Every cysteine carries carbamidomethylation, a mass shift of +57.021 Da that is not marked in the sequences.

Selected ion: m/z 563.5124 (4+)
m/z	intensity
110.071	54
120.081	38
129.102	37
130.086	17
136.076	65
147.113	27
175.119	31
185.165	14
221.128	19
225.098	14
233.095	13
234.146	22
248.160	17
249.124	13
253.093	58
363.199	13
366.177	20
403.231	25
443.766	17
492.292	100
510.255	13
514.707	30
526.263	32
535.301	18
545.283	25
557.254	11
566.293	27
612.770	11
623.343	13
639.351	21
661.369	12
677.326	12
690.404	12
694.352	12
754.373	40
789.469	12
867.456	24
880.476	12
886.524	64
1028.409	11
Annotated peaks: 110.071 = H immonium | 120.081 = F immonium | 136.076 = Y immonium | 175.119 = y1 | 249.124 = a2 | 403.231 = y3 | 514.707 = b9²⁺ | 566.293 = y4 | 612.770 = b11-H2O²⁺ | 677.326 = y5-NH3 | 694.352 = y5 | 1028.409 = b9
Best candidate: FQ[+0.9840]SSHHSTDITSLDQYVER - 80%

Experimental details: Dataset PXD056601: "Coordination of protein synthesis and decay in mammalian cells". The sample comes from Mus musculus. Digestion protease: trypsin. Acquisition: HCD on Orbitrap Exploris 480.